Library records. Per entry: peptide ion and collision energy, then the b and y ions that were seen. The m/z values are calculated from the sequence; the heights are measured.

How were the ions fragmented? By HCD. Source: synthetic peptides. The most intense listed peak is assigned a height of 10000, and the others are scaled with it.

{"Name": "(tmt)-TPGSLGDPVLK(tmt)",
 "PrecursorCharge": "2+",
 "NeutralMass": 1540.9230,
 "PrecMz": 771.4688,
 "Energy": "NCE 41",
 "masses": [331.218,376.276,485.292,489.360,572.324,588.428,685.481,742.430,800.508,857.457,954.509,970.613,1053.578,1057.646,1114.667,1211.720],
 "heights": [6401,5698,600,4600,1600,800,10000,400,300,2800,100,200,300,200,200,500],
 "ann": ["b1","y1","b3","y2","b4","y3","y4","b6","y5","b7","b8","y7","b9","y8","y9","y10"]}

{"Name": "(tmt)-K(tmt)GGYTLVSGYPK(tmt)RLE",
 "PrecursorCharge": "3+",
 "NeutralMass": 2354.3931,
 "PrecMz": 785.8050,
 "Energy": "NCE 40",
 "masses": [148.060,294.218,351.239,417.246,432.771,436.282,483.295,517.813,539.837,546.324,587.428,589.371,632.887,639.374,661.398,695.916,701.471,742.929,746.440,864.534,871.556,884.993,965.582,1034.620,1078.666,1091.641,1177.734,1178.673,1277.741,1321.788,1390.826,1484.851],
 "heights": [300,300,900,1200,3701,1100,10000,1100,8301,600,2200,3601,1600,900,1500,700,500,500,700,900,2500,1100,1700,800,2000,3501,700,3101,1400,500,400,400],
 "ann": ["y1","b1 2+","b3 2+","y3","b4 2+","y5 2+","b5 2+","y6 2+","b6 2+","y7 2+","b1","b7 2+","b8 2+","y9 2+","b9 2+","y10 2+","b3","b10 2+","y11 2+","b4","y5","y14 2+","b5","y6","b6","y7","b7","y8","y9","b9","y10","b10"]}

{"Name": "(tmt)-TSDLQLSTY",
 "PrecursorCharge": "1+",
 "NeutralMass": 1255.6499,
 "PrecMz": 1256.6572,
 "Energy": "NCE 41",
 "masses": [331.218,418.250,533.277,646.361,774.419,887.504],
 "heights": [900,700,10000,1500,1300,100],
 "ann": ["b1","b2","b3","b4","b5","b6"]}

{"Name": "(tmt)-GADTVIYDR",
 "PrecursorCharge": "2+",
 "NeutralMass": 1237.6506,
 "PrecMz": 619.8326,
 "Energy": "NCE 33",
 "masses": [175.119,287.192,290.146,358.229,453.209,473.256,566.293,574.303,665.362,673.372,766.409,786.456,881.436,949.519,952.473,1064.546],
 "heights": [10000,500,400,500,600,5498,500,2300,500,6099,5000,4500,500,900,300,5098],
 "ann": ["y1","b1","y2","b2","y3","b3","y4","b4","y5","b5","y6","b6","y7","b7","y8","b8"]}

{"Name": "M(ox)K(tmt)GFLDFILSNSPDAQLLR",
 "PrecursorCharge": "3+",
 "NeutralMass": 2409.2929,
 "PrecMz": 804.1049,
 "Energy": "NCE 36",
 "masses": [175.119,253.154,281.665,288.203,355.199,401.287,406.735,411.741,450.251,469.254,505.301,542.789,562.322,599.331,600.383,655.873,709.390,715.410,794.920,812.462,822.474,899.495,937.501,1013.537,1084.570,1100.569,1118.598,1197.654,1213.654,1310.738,1326.738,1473.806,1588.833],
 "heights": [2900,1000,500,800,800,800,1200,1200,300,3799,1300,3701,1200,1000,6499,200,1700,1200,200,8701,1300,4399,3301,4700,3401,10000,400,2400,7100,600,1200,400,200],
 "ann": ["y1","b2 2+","b3 2+","y2","b4 2+","y3","y7 2+","b5 2+","y8 2+","b6 2+","b2","b7 2+","b3","b8 2+","y5","b9 2+","b4","y6","y14 2+","y7","b5","y8","b6","y9","b7","y10","b18 2+","b8","y11","b9","y12","y13","y14"]}

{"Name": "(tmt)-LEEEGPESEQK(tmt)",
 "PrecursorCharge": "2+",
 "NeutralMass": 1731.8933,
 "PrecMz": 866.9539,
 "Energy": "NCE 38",
 "masses": [343.254,376.276,472.297,473.756,504.334,601.339,633.377,720.409,730.382,787.404,849.452,884.456,946.504,1003.526,1013.499,1100.531,1132.568,1229.573,1261.611,1357.632,1390.654],
 "heights": [8999,8501,10000,200,7402,7900,2300,5098,7900,4399,900,400,3201,5400,2300,1100,1700,1400,1100,700,1100],
 "ann": ["b1","y1","b2","y6 2+","y2","b3","y3","y4","b4","b5","y5","b6","y6","y7","b7","b8","y8","b9","y9","b10","y10"]}

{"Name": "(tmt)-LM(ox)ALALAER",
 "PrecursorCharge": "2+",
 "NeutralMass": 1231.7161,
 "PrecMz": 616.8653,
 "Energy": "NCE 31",
 "masses": [175.119,304.162,343.254,375.199,488.283,490.290,559.320,561.327,672.404,674.411,743.441,745.448,858.532,890.476,929.569,1058.612],
 "heights": [10000,200,4600,400,300,800,1300,900,1100,1600,2200,4399,2900,2200,2200,3501],
 "ann": ["y1","y2","b1","y3","y4","b2","y5","b3","y6","b4","y7","b5","b6","y8","b7","b8"]}

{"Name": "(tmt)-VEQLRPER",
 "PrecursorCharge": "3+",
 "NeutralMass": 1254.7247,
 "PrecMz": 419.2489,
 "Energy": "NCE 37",
 "masses": [175.119,201.111,304.162,329.239,335.703,399.733,401.214,428.266,458.281,464.254,586.340,699.424],
 "heights": [7300,1100,1000,3501,300,1700,10000,1100,6299,1100,3701,700],
 "ann": ["y1","y3 2+","y2","b1","y5 2+","y6 2+","y3","b5 2+","b2","y7 2+","b3","b4"]}

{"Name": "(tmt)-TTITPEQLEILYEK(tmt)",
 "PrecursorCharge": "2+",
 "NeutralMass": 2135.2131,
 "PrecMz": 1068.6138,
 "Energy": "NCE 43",
 "masses": [331.218,376.276,432.266,505.318,545.350,646.397,668.382,781.466,872.493,894.550,1000.551,1023.592,1113.635,1136.676,1242.678,1264.735,1355.762,1490.830],
 "heights": [5000,4500,10000,2500,5801,6201,3401,2300,1300,1100,1500,600,500,300,1000,200,200,400],
 "ann": ["b1","y1","b2","y2","b3","b4","y3","y4","b6","y5","b7","y6","b8","y7","b9","y8","b10","y10"]}

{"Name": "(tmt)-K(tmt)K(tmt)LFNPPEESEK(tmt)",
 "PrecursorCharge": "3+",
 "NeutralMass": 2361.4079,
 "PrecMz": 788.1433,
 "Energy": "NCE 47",
 "masses": [376.276,472.847,505.318,529.389,587.428,592.350,602.923,659.944,708.471,721.393,850.436,944.686,947.488,1044.541,1057.770,1318.881],
 "heights": [10000,3201,2700,1801,8198,5098,900,3101,400,3000,1700,1700,3999,2700,600,600],
 "ann": ["y1","b2 2+","y2","b3 2+","b1","y3","b4 2+","b5 2+","b6 2+","y4","y5","b2","y6","y7","b3","b5"]}